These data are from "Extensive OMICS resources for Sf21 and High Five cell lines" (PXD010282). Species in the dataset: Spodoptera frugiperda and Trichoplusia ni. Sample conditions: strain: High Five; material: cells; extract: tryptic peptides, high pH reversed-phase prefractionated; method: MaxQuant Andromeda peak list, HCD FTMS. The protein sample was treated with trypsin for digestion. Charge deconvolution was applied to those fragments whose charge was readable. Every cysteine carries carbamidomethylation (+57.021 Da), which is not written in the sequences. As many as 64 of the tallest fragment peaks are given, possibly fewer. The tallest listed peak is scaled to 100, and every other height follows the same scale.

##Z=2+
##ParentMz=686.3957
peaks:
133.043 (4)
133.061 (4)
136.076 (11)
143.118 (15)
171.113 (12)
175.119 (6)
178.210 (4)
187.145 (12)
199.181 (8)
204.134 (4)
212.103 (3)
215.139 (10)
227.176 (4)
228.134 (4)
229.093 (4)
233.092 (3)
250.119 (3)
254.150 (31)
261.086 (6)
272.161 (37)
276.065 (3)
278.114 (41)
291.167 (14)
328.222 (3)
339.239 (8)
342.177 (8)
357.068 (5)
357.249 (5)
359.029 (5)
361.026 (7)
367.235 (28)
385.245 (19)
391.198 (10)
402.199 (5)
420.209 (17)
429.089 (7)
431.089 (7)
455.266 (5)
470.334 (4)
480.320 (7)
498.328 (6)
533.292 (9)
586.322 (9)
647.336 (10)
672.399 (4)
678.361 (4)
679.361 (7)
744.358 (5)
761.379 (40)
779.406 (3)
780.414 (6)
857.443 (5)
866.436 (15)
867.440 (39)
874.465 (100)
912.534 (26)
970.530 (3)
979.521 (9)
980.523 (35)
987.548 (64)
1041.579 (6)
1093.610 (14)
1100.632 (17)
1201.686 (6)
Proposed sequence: GLTLIINNIESGK
ID confidence: 99%
Molecular formula: C60H106N16O20
Monoisotopic mass: 1370.7769 Da
Precursor mass error: -0.1 ppm
Bond coverage: 10 of 12
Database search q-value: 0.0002
Protein's organism: Trichoplusia ni
Measured neutral mass: 1370.777 Da
Residues whose order the peaks leave open: G1-L2, G12-K13
Labelled peaks:
- a2+, 143.118
- b2+, 171.113
- internal-LT-CO, 187.145
- internal-LI-CO, 199.181
- y2+, 204.134
- internal-LT, 215.139
- internal-LI, 227.176
- internal-IN, 228.134
- internal-NN, 229.093
- b3-H2O+, 254.150
- b3+, 272.161
- y3+, 291.167
- internal-LTL, 328.222
- internal-INN, 342.177
- a4+, 357.249
- b4-H2O+, 367.235
- b4+, 385.245
- y4-H2O+, 402.199
- y4+, 420.209
- a5+, 470.334
- b5-H2O+, 480.320
- b5+, 498.328
- y5+, 533.292
- y6+, 647.336
- y7-NH3+, 744.358
- y7+, 761.379
- y8-NH3+, 857.443
- y8+, 874.465
- y9-NH3+, 970.530
- y9+, 987.548
- y10+, 1100.632
- y11+, 1201.686